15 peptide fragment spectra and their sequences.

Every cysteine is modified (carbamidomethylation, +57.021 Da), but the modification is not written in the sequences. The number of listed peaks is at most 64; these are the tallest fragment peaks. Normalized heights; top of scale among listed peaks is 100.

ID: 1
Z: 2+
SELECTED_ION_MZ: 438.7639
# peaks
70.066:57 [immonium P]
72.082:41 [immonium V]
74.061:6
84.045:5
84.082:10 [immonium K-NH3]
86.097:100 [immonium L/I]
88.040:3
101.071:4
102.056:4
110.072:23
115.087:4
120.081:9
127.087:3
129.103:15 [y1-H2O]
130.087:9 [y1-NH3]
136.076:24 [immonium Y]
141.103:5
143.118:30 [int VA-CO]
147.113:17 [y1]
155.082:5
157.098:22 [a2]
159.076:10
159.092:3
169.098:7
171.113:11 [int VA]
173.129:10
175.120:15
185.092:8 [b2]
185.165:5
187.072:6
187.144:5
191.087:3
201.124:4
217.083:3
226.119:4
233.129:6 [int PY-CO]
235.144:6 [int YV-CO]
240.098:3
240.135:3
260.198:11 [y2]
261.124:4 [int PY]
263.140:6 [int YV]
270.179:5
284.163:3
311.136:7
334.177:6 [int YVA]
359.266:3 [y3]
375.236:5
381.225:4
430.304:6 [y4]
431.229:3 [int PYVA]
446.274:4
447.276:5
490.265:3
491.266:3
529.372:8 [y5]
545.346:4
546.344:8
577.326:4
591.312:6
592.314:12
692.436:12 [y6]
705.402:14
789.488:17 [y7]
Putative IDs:
1. SPYVAVLK - 0.99
Precursor error: +1.8 ppm
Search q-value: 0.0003

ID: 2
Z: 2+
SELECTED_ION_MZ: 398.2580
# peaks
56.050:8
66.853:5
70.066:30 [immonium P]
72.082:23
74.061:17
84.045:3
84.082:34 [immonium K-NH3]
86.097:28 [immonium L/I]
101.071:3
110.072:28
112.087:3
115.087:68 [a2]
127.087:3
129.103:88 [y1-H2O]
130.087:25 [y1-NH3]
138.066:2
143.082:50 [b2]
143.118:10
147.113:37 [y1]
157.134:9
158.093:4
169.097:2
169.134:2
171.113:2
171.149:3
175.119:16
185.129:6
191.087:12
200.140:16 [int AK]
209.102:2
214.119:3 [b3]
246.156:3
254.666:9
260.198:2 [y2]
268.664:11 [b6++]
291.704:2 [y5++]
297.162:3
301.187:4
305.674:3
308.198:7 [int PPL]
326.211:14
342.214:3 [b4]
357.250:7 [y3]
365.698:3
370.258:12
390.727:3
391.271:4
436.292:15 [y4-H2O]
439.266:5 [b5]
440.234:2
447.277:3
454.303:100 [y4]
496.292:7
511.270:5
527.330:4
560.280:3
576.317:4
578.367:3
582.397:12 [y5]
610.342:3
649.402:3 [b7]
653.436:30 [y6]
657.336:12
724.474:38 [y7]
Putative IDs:
1. AAAKPPLK - 0.99
Precursor error: +0.0 ppm
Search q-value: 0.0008

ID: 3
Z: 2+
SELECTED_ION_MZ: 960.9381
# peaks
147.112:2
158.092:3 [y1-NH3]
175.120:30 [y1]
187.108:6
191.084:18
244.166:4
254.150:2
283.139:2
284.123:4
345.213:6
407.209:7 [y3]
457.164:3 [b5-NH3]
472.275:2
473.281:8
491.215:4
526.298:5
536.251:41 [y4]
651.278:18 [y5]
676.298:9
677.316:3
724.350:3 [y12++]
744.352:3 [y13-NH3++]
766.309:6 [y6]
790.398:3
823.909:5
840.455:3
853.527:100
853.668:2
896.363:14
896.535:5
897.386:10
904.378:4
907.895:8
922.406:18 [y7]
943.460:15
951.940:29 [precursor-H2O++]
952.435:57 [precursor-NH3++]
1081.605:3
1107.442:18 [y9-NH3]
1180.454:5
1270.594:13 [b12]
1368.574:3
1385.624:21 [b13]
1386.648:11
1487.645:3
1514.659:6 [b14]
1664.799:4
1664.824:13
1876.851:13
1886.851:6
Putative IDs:
1. STNNGPLISDRDDEMTR - 0.90
Precursor error: -1.4 ppm
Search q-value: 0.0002

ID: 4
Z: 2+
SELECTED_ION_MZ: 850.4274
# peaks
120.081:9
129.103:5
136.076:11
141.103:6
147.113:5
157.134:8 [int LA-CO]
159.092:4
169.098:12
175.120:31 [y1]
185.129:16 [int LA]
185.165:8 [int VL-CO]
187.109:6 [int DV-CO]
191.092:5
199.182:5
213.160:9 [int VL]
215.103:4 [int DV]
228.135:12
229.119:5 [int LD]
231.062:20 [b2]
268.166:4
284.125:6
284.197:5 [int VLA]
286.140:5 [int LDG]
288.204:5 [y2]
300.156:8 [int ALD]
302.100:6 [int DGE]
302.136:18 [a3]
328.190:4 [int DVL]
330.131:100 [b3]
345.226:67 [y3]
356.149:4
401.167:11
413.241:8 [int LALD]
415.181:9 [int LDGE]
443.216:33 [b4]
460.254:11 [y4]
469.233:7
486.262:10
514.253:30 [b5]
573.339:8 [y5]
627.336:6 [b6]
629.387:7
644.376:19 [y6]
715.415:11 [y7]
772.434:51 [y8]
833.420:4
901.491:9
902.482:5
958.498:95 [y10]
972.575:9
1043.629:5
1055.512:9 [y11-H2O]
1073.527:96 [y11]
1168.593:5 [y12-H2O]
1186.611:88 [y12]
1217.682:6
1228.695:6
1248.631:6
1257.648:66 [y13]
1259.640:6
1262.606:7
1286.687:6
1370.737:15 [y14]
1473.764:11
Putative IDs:
1. DDVLALDGEGAALDGLR - 0.99
Precursor error: -1.3 ppm
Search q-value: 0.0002

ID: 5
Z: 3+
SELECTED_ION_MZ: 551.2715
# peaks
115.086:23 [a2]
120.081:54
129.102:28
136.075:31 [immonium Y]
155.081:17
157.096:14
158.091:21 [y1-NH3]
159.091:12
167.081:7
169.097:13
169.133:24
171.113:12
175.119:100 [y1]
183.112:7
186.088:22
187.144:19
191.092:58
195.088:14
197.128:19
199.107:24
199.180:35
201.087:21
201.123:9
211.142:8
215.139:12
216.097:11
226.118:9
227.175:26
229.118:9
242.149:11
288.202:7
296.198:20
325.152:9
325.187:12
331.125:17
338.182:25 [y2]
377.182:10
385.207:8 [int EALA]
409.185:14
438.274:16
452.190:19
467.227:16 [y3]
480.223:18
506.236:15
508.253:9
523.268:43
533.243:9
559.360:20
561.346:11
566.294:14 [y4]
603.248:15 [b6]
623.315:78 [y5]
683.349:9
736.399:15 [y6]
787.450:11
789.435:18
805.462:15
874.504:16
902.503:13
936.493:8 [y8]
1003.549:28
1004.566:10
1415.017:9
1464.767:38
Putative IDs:
1. AAMEEALAELGVEYR - 0.99
Precursor error: +0.2 ppm
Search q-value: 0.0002

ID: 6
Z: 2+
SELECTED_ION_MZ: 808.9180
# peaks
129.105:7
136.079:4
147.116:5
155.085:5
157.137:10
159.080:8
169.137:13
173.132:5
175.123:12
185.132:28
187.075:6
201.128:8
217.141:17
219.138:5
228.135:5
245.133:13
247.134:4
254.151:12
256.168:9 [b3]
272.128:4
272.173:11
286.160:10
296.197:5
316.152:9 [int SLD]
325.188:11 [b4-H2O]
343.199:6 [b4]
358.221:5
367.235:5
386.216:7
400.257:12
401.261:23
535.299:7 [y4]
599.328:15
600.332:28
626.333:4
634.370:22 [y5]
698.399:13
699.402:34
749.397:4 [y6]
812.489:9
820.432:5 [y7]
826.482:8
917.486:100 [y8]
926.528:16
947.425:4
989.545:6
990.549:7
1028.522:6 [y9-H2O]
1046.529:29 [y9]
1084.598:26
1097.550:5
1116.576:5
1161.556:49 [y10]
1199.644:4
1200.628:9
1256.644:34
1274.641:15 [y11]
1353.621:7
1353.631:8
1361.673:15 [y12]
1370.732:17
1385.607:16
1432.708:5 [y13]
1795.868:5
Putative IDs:
1. LAASLDEPADVNFVR - 0.99
Precursor error: +0.5 ppm
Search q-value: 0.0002

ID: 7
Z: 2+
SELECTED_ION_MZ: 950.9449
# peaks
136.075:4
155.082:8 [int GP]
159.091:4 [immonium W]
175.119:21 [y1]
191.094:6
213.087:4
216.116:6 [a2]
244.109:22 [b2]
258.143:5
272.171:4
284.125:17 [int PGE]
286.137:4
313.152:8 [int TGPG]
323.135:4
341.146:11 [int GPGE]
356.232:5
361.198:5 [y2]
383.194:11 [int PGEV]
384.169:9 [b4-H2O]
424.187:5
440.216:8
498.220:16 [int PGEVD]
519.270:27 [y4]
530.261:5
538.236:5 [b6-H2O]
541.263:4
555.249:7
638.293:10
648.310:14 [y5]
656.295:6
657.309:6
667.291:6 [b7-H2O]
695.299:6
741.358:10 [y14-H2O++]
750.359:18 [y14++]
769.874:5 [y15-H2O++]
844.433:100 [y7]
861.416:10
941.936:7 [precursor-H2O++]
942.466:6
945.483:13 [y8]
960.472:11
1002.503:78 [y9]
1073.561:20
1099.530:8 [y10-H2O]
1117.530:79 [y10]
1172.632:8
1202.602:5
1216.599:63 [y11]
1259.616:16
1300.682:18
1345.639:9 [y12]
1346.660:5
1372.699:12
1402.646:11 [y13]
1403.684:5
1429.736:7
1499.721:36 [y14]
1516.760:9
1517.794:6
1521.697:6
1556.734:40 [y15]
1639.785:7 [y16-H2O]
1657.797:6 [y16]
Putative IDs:
1. GWTGPGEVDGTPVEGTWR - 0.99
Precursor error: +0.1 ppm
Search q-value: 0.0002

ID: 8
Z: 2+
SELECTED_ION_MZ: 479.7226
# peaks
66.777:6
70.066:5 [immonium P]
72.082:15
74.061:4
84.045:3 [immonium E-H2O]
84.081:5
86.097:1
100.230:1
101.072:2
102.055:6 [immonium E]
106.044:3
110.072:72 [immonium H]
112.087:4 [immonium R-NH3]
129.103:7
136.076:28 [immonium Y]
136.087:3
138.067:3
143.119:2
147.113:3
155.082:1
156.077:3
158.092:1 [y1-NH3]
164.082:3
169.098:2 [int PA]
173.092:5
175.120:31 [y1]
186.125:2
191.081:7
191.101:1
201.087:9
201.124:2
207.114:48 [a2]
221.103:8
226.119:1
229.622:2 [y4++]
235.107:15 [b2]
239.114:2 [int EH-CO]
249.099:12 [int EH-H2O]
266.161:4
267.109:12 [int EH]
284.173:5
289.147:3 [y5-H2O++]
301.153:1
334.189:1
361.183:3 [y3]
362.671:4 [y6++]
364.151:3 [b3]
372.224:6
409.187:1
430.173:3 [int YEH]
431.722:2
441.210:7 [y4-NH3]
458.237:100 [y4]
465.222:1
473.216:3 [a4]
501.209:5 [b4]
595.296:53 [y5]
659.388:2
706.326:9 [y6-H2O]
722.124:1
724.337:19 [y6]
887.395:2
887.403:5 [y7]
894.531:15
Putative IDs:
1. AYEHPADR - 0.99
Precursor error: +0.2 ppm
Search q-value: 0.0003

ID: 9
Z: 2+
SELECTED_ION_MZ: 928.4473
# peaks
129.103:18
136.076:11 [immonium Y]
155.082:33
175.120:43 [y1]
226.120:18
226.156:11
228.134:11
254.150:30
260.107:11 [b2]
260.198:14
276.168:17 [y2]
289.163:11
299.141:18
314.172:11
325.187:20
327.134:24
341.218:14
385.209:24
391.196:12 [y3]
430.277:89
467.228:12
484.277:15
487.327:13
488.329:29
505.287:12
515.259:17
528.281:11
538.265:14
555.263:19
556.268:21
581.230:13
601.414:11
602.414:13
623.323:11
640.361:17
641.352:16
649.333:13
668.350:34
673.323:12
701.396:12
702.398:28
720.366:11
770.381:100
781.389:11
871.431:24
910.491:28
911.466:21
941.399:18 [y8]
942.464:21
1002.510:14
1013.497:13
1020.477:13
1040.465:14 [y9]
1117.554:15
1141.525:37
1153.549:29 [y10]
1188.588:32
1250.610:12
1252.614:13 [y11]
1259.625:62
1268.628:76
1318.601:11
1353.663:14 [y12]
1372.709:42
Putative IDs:
1. MQATATVLVYSDNADTR - 0.90
Precursor error: +1.0 ppm
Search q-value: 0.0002

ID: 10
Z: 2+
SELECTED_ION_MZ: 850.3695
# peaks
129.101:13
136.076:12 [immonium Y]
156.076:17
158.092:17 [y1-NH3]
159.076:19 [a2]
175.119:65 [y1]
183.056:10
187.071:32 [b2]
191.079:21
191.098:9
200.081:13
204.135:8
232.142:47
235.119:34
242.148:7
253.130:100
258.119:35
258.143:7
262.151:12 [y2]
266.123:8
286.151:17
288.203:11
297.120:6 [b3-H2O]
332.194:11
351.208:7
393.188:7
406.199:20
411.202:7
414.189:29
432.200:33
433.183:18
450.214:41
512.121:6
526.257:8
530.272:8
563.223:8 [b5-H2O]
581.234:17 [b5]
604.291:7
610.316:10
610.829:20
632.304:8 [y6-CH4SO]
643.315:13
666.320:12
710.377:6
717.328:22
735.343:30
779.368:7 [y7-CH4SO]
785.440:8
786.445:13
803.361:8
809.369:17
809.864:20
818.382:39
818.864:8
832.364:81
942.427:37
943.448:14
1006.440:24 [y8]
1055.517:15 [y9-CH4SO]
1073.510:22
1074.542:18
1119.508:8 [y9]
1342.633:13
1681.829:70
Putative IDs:
1. EGQEHIYFM(ox)TGESR - 0.90
Precursor error: -3.7 ppm
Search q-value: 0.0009

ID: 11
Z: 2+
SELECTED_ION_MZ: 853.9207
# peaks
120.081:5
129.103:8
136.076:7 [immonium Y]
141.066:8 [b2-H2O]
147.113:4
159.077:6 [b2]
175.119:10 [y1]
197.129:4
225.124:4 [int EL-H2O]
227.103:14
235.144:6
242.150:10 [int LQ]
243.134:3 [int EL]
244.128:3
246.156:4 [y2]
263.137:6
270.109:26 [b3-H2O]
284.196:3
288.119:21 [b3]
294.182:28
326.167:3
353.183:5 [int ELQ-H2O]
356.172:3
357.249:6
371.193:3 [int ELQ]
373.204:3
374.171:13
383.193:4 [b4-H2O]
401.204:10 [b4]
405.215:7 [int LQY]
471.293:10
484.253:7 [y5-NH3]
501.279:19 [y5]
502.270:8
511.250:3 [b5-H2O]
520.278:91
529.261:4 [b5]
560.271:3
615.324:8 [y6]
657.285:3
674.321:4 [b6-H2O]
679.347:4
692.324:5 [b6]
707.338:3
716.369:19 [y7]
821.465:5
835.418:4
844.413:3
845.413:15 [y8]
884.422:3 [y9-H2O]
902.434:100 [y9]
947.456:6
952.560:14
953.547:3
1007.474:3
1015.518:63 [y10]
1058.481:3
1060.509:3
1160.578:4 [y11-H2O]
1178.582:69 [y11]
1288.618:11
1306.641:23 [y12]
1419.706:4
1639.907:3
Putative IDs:
1. GTELQYLGETNPSAAR - 0.99
Precursor error: -0.2 ppm
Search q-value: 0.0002

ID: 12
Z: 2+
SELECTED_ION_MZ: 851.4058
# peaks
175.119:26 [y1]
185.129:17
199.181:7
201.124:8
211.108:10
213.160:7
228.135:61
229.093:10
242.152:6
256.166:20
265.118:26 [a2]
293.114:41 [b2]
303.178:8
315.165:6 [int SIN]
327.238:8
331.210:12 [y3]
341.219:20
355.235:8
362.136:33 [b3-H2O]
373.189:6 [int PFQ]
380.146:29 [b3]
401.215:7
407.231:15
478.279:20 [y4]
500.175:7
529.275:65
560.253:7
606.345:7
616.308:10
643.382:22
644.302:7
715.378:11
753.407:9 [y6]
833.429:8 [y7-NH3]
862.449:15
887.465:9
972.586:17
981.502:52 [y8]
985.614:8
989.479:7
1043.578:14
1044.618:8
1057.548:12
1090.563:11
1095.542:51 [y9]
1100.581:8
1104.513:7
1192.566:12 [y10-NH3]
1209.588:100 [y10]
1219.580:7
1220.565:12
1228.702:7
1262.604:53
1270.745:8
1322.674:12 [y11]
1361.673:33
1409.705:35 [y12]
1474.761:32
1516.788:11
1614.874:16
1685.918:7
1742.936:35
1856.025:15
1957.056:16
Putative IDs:
1. YESINNMPFQFGVR - 0.99
Precursor error: -0.6 ppm
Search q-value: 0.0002

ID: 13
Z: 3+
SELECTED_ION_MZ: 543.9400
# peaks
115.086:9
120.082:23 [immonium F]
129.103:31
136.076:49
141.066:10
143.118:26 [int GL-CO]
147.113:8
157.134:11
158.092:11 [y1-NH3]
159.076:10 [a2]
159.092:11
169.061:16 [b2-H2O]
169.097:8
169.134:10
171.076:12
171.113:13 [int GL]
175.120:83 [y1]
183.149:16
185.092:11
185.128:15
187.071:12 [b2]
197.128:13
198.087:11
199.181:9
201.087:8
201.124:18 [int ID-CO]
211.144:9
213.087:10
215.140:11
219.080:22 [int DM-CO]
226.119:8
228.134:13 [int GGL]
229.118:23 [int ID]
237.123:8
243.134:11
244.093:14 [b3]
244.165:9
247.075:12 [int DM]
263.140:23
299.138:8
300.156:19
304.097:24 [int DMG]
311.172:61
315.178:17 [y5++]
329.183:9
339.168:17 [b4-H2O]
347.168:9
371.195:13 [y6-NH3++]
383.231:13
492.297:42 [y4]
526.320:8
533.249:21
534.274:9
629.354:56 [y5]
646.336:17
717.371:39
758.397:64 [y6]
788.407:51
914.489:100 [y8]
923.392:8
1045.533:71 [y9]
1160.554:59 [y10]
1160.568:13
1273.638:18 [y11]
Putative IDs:
1. EGGLIDMGVEHGFIR - 0.99
Precursor error: +0.1 ppm
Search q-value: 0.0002

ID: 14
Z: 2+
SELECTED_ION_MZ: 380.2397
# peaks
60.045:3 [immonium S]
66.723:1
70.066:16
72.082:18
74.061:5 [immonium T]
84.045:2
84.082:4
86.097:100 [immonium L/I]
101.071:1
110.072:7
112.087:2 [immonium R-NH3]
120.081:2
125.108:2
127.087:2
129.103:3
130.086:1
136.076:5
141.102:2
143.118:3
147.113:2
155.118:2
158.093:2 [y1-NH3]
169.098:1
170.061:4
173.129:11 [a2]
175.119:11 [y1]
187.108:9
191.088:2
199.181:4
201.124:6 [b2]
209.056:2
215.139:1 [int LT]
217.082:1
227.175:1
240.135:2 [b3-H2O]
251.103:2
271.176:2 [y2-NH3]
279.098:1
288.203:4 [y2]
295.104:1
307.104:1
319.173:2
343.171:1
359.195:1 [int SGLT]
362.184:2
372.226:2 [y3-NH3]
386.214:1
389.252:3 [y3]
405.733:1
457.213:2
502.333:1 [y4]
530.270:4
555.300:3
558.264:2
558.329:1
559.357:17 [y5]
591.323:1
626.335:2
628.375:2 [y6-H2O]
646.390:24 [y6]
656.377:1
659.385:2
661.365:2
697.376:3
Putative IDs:
1. LSGLTLR - 0.99
Precursor error: -0.3 ppm
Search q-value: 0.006

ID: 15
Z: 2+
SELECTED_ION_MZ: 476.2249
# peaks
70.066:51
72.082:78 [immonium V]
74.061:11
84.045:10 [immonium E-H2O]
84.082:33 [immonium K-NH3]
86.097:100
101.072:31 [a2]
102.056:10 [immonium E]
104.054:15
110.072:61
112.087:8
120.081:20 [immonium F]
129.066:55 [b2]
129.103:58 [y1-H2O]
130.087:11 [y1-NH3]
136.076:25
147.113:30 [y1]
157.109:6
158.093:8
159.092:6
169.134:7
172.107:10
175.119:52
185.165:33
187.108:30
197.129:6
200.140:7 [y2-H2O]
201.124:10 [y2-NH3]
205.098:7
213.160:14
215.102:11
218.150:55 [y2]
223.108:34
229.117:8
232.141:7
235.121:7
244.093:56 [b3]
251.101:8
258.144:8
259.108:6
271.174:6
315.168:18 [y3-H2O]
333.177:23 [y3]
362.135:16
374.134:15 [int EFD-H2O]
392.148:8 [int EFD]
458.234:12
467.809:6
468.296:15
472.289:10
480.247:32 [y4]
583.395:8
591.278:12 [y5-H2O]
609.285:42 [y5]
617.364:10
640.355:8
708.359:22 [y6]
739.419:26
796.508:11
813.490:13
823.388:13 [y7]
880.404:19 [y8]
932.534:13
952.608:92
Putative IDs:
1. AGDVEFDAK - 0.99
Precursor error: +0.8 ppm
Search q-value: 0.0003

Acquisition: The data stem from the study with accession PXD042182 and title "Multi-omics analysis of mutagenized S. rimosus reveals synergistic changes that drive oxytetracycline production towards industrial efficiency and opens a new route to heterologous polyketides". The sample was taken from Streptomyces rimosus subsp. rimosus. Proteins were digested with trypsin. The mass spectrometer was Q Exactive HF. Peaks come from MaxQuant's processed lists, in which most multiply charged fragments are given as 1+.